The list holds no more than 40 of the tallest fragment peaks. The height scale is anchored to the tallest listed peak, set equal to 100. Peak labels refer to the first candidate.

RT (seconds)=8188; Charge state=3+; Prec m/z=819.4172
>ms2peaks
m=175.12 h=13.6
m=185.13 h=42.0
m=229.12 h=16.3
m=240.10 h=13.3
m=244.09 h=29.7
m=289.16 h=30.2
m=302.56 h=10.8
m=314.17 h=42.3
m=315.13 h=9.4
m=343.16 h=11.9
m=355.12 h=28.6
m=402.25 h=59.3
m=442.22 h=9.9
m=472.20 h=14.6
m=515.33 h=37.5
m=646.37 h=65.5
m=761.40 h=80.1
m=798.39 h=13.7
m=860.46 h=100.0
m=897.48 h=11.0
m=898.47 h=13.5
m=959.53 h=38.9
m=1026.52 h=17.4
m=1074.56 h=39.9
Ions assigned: 175.12 y(1) | 289.16 y(2) | 402.25 y(3) | 515.33 y(4) | 646.37 y(5) | 761.40 y(6) | 860.46 y(7) | 959.53 y(8) | 1074.56 y(9) | 185.13 b(2) | 314.17 b(3) | 798.39 b(8) | 897.48 b(9) | 1026.52 b(10) | 229.12 internal EV | 244.09 internal DQ | 315.13 internal ADQ | 472.20 internal DQVE
Rank 1: IAEVAADQVEVEQDVVDMIINR (high)
Modified residues: none
Formula: C104H174N28O38S
Calculated mass: 2455.2265 Da
Intensity explained: 88%
Bond coverage: 14 of 21

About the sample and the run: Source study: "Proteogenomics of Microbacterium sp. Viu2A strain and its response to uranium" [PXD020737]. Sampled organism(s): Microbacterium sp. Conditions of this sample: strain: Viu2A. Digestion of the proteins employed trypsin. Data acquired on Q Exactive HF.